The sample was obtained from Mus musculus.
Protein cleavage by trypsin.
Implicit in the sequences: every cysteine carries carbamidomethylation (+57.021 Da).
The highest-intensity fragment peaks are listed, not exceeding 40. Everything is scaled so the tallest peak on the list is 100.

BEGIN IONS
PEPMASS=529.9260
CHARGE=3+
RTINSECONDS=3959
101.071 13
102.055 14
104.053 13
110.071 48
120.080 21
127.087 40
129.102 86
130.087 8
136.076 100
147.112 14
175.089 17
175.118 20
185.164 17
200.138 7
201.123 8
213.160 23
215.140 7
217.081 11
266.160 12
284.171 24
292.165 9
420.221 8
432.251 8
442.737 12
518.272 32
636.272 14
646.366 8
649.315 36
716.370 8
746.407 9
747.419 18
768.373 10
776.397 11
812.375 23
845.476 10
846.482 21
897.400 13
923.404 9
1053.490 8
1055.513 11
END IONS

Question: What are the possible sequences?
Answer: YKQVEQYMSFHK [99%]

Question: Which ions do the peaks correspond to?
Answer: 147.11 = y1, 284.17 = y2, 518.27 = y4, 649.32 = y5, 812.38 = y6, 292.17 = b2, 420.22 = b3, 776.40 = b6, 129.10 = y1-H2O, 130.09 = y1-NH3, 266.16 = y2-H2O, 923.40 = y7-NH3, 101.07 = imm. Q, 102.06 = imm. E, 104.05 = imm. M, 110.07 = imm. H, 120.08 = imm. F, 136.08 = imm. Y

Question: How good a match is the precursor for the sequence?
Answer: From the calculated m/z, 529.9257, an error of +0.6 ppm follows.

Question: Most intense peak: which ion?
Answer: That peak, m/z 136.076, is imm. Y: the immonium ion of tyrosine.

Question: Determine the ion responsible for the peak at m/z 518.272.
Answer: At m/z 518.272: y4, corresponding to the last 4 residues (SFHK), charge 1+.

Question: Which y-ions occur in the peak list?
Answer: y1, y2, y4, y5 and y6.